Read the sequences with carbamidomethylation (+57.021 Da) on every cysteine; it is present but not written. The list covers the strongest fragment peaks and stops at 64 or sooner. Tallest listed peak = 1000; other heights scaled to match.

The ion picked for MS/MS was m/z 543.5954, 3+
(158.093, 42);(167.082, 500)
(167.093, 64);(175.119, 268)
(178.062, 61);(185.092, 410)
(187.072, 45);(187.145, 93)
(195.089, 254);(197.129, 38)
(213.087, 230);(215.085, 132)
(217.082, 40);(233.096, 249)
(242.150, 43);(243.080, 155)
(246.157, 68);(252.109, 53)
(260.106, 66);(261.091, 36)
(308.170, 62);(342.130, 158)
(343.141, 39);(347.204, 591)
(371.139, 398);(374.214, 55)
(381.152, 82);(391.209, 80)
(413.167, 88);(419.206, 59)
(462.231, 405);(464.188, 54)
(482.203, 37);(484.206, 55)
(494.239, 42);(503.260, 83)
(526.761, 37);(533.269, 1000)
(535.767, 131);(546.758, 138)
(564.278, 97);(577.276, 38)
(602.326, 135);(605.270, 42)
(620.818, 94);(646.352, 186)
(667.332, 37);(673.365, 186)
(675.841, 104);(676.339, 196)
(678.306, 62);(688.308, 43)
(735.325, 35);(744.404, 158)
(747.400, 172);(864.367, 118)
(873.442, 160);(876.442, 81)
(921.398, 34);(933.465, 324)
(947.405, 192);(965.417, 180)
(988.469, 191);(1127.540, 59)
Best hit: EMQLGHGETIADTAR
Est. probability: 99%
Elemental formula: C66H109N21O25S
Calculated monoisotopic mass: 1627.7624 Da
Backbone bonds with an ion: 13 of 14
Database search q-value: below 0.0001
Annotated peaks:
- 533.269: y(5)+
- 347.204: y(3)+
- 462.231: y(4)+
- 371.139: b(3)-H2O+
- 933.465: y(9)+
- 175.119: y(1)+
- 195.089: GH internal
- 233.096: a(2)+
- 676.339: y(13)-NH3++
- 646.352: y(6)+
- 965.417: b(9)-H2O+
- 747.400: y(7)+
- 243.080: b(2)-H2O+
- 535.767: y(10)++
- 864.367: b(8)-H2O+
- 675.841: y(13)-H2O++
- 564.278: y(11)++
- 620.818: y(12)++
- 381.152: GHGE internal
- 876.442: y(8)+
- 246.157: y(2)+
- 260.106: MQ internal
- 167.093: GH-CO internal
- 678.306: b(6)-H2O+
- 308.170: LGH internal
- 1127.540: y(11)+
- 252.109: GHG internal
- 187.072: GE internal
- 242.150: QL internal
- 158.093: y(1)-NH3+
- 217.082: DT internal
- 526.761: y(10)-H2O++
- 261.091: b(2)+
- 735.325: b(7)-H2O+

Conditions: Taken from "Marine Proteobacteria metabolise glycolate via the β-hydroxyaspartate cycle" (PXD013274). The sample comes from Paracoccus denitrificans PD1222. Sample conditions: strain: PD1222; material: cells; time: mid-exponential phase; extract: SDS lysate, tryptic peptides (SP3). Enzymatic digestion was performed using trypsin. The mass spectrometer was Q Exactive.